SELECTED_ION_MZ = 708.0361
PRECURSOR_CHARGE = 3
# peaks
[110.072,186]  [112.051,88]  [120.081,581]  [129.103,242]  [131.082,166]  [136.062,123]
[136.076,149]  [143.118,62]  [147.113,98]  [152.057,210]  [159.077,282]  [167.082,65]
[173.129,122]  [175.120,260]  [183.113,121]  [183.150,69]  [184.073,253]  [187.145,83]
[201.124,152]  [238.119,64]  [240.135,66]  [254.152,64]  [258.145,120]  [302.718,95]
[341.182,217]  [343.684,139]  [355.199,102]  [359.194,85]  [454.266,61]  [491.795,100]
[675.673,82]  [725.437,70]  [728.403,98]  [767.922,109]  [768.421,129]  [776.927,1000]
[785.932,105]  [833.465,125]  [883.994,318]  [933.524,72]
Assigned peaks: none
Rank 1: unidentified

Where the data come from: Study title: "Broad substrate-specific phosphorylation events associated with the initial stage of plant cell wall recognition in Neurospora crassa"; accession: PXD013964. The biological source of the sample is Neurospora crassa. Sample conditions: strain: FGSC 2489; genotype: wild type; medium: Vogel's salts, pre-grown on 2% sucrose; treatment: cellobiose; dose: 0.5%; time: 2 minute; extract: IMAC phosphopeptide enrichment. Instrument used: Q Exactive.